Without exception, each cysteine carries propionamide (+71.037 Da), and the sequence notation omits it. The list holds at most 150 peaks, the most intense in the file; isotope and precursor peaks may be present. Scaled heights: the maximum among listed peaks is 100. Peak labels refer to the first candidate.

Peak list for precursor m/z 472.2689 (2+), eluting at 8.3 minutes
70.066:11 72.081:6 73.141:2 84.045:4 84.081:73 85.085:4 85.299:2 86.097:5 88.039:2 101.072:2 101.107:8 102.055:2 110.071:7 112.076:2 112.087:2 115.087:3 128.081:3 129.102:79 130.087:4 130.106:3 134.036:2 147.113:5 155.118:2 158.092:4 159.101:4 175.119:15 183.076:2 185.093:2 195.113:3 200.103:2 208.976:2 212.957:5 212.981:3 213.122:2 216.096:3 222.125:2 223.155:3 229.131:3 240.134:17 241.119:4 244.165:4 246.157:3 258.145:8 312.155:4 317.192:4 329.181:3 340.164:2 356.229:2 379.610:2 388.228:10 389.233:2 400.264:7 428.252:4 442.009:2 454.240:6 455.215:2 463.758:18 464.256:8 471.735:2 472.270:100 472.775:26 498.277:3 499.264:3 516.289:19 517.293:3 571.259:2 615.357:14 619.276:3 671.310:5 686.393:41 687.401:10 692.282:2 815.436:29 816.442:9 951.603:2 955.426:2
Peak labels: 72.08 immonium V, 84.05 immonium E-H2O, 84.08 immonium K-NH3, 85.09 immonium K-NH3 13C, 101.07 immonium Q, 101.11 a1, 102.06 immonium E, 112.09 immonium R-NH3, 158.09 y1-NH3, 175.12 y1, 200.10 internal QA, 229.13 y2-NH3, 240.13 b2-H2O, 241.12 b2-NH3, 246.16 y2, 258.15 b2, 312.16 b3-NH3, 317.19 y3, 329.18 b3, 388.23 y4, 389.23 y4 13C, 428.25 b4, 463.76 prec-NH3(2+), 464.26 prec-NH3(2+) 13C, 472.27 prec(2+), 472.78 prec(2+) 13C, 499.26 y5-NH3, 516.29 y5, 517.29 y5 13C, 615.36 y6, 686.39 y7, 687.40 y7 13C, 815.44 y8, 816.44 y8 13C
Sequence: KEAVQAAAR (99%)
PTMs: none | Formula: C39H70N14O13 | Calculated mass: 942.5247 Da | Bond coverage: 8 of 8 | Species: Bos taurus | Order not fixed by the main ion series: none

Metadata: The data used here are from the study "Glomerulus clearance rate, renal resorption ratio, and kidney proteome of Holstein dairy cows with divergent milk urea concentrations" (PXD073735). Sampled organism(s): Bos taurus. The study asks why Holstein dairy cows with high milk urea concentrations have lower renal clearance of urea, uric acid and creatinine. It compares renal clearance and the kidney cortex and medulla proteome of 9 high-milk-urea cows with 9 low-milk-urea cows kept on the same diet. Recorded for this sample: strain: German Holstein; material: kidney cortex and medulla; medium: total mixed ration, 15% crude protein. Enzymatic digestion was performed using trypsin. The spectra were recorded on Q Exactive HF.